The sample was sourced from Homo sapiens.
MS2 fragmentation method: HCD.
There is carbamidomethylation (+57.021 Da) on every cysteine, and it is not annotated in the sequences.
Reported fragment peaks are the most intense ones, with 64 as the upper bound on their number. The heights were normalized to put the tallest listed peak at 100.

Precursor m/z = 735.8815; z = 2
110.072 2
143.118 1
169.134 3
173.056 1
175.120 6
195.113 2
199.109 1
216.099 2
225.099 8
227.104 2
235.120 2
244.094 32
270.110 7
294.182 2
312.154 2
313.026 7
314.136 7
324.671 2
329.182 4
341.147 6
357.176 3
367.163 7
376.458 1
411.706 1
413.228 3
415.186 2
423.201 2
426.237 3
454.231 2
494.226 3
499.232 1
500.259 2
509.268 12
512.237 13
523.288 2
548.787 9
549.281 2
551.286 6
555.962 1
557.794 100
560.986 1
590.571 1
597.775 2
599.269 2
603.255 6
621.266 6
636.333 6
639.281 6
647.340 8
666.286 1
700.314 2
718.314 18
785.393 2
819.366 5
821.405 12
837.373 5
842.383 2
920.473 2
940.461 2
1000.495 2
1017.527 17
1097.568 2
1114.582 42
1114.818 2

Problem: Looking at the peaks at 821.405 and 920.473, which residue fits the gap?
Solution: Observed 99.068, residue mass 99.068, matched to valine (V).

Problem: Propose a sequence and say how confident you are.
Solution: GDALPPVSSPHTHR
Est. probability: 0.99

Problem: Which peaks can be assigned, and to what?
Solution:
110.072: imm. H
173.056: b2
175.120: y1
195.113: internal-PP
216.099: a3
235.120: internal-PH
244.094: b3
294.182: internal-PPV
329.182: a4
357.176: b4
413.228: y3
423.201: internal-SPHT
426.237: a5
454.231: b5
500.259: y9-H2O++
509.268: y9++
523.288: a6
548.787: y10-H2O++
549.281: y10-NH3++
551.286: b6
557.794: y10++
647.340: y5
821.405: y7
920.473: y8
1000.495: y9-NH3
1017.527: y9
1114.582: y10

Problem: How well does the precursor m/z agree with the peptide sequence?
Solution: The error is +7.4 ppm relative to the theoretical m/z of 735.8760.

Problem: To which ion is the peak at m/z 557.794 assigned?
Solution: What appears at m/z 557.794 is y10++, namely the last 10 residues (PPVSSPHTHR), charge 2+.